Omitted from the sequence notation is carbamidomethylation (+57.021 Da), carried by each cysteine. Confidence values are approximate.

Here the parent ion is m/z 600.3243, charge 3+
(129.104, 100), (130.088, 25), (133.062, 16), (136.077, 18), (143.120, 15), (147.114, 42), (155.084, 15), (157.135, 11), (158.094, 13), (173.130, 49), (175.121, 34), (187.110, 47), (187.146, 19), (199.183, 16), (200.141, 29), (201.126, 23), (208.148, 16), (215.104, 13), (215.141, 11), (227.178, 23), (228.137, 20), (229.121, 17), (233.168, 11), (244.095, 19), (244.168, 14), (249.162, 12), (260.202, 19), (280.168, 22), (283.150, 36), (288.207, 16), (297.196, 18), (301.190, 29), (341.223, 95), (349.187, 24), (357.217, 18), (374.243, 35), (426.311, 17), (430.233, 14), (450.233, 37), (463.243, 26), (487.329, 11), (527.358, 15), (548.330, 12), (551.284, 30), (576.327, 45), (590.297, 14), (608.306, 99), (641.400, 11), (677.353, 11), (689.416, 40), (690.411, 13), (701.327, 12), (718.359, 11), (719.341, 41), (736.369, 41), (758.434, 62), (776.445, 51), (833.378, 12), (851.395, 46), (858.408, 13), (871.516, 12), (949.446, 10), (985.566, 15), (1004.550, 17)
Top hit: unidentified
Measured neutral mass: 1797.951 Da

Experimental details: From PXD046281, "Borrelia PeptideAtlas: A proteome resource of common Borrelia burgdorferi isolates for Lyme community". Organism of origin: Borreliella burgdorferi. Sample details: strain: B31; time: stationary phase; method: Q Exactive.